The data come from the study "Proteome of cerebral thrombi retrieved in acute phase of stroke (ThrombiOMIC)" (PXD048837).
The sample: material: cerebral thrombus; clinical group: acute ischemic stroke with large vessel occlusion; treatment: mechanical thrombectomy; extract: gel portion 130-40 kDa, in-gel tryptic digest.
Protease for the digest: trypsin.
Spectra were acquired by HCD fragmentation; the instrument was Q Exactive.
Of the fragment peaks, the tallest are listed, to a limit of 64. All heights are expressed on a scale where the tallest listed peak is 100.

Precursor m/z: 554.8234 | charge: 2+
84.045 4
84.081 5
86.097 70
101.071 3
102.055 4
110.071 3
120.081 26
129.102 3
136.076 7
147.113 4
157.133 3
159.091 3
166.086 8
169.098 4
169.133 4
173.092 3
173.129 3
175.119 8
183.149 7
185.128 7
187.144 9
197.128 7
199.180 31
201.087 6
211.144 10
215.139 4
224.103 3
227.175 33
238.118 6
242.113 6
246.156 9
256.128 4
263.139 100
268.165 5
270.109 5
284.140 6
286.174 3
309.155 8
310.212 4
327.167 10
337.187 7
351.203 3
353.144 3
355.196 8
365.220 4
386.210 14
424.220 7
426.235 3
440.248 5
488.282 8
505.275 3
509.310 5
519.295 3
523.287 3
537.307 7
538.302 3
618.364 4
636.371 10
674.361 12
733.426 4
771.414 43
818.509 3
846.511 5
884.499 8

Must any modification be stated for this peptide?
No modifications to list.

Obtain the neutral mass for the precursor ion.
By the relation M = (m/z − 1.00728) × 2, M is 1107.632 Da.

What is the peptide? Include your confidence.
{"LPVPASAPIPF": 0.99}

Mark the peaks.
imm(L/I) 86.097; imm(F) 120.081; y1 166.086; a2 183.149; b2 211.144; int PAS-H2O 238.118; int PAS 256.128; y2 263.139; int VPA 268.165; b3 310.212; int PASA 327.167; int VPAS 355.196; int PVPA 365.220; int PASAP 424.220; int PVPASA 523.287; b7-H2O 618.364; b7 636.371; b8 733.426; a9 818.509; b9 846.511

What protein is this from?
Choline transporter-like protein 1 (SLC44A1, Q8WWI5), residues 162 to 172.

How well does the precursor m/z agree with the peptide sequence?
Theory gives m/z 554.8237; the error is then -0.5 ppm.

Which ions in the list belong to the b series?
b2, b3, b7, b8 and b9.